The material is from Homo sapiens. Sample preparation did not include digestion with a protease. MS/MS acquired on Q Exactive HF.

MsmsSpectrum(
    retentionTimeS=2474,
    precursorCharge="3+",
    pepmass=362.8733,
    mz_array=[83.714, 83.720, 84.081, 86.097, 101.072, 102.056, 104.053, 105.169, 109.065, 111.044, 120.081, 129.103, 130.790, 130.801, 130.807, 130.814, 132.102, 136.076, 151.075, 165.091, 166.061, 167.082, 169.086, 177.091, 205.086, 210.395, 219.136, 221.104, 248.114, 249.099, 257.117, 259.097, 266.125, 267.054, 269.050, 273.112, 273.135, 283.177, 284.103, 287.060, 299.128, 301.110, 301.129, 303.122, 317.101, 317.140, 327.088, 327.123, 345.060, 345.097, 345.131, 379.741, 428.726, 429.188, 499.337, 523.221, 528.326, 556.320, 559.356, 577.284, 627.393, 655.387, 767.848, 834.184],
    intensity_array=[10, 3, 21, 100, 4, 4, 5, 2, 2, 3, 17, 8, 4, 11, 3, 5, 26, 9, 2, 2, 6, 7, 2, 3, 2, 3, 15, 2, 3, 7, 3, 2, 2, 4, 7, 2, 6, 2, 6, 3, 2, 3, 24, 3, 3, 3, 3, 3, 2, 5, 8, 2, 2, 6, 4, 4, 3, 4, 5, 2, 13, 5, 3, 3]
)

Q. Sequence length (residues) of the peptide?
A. A total of 9 residues.

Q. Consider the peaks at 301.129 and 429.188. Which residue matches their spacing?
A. The spacing of 128.059 matches glutamine (Q), whose residue mass is 128.059.

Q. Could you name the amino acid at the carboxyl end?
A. Leucine or isoleucine (L/I)

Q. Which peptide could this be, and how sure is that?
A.
1. YHQVTRAVL | almost certain, 99%

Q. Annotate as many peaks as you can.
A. 86.097 = imm L/I; 101.072 = imm Q; 132.102 = y1; 136.076 = imm Y; 266.125 = internal-HQ; 273.135 = a2; 301.129 = b2; 428.726 = b7^2; 429.188 = b3; 559.356 = y5

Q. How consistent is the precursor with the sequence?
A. We calculate m/z 362.8733, so the error is -0.1 ppm.

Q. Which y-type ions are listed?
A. y1 and y5.

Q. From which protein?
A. TAF6-like RNA polymerase II p300/CBP-associated factor-associated factor 65 kDa subunit 6L (TAF6L, Q9Y6J9), residues 161 to 169.